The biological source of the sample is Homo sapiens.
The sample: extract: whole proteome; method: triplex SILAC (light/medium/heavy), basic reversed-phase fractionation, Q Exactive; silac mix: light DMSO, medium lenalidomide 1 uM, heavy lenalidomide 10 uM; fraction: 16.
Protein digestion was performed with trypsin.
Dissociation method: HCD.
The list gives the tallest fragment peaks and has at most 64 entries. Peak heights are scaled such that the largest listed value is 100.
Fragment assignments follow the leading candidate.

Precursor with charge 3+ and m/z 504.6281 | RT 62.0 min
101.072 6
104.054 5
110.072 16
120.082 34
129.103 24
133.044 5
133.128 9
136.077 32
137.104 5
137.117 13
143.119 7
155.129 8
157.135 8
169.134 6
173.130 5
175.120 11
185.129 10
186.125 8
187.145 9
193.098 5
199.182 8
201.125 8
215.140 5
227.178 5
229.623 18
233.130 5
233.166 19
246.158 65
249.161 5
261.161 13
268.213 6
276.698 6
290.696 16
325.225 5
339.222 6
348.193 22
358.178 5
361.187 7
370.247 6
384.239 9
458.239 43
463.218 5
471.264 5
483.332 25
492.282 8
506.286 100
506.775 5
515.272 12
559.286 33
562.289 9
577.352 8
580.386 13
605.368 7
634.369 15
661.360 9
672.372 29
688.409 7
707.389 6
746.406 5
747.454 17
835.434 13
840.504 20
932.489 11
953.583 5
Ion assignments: {"y1 +R": 175.120, "y2 +A": 246.158, "y3 +D": 361.187, "y4 +P": 458.239, "y4(2+)": 229.623, "y5 +T": 559.286, "y6 +L": 672.372, "y7 +Y": 835.434, "y8 +P": 932.489, "y9(2+) +P": 515.272, "b2 +GK": 186.125, "b4 +LA": 370.247, "b5 +L": 483.332, "b6 +P": 580.386, "b6(2+)": 290.696, "b7(2+) +P": 339.222, "b8 +Y": 840.504, "b9 +L": 953.583, "b5-H2O(2+)": 233.166, "internal LA-CO": 157.135, "internal LA": 185.129, "internal LT-CO": 187.145, "internal LT": 215.140, "internal PPY": 358.178, "internal LPPY": 471.264, "immonium Y": 136.077}
First choice: GKLALPPYLTPDAR (firm)
Theoretical neutral mass: 1510.8508 Da | Precursor mass error: +7.7 ppm | Neutral mass: 1510.862 Da | Stretches of unproven order: G1-K2, L3-A4